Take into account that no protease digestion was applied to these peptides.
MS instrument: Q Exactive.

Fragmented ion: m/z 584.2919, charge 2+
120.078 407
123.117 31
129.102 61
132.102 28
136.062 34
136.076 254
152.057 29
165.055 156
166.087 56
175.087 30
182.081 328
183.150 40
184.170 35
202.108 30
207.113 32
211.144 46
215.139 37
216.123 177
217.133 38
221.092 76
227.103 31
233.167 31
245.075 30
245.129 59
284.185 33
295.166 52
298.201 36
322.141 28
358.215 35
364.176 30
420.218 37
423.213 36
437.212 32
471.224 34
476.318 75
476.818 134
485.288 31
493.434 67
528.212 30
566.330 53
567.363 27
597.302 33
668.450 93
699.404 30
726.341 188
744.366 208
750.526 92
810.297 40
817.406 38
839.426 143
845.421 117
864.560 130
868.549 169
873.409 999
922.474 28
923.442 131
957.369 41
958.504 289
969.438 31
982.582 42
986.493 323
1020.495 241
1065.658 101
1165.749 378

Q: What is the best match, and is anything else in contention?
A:
- FPDRIDELY (99%)

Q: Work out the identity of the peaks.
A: 120.078: F immonium, 136.076: Y immonium, 182.081: y1, 217.133: a2, 245.075: internal DE, 245.129: b2, 295.166: y2, 364.176: b6-NH3++, 437.212: b7++, 597.302: internal PDRID, 726.341: internal PDRIDE, 744.366: b6, 873.409: b7, 923.442: y7, 958.504: a8, 986.493: b8, 1020.495: y8

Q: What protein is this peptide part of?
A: Activated CDC42 kinase 1 (TNK2, Q07912), residues 478 to 486.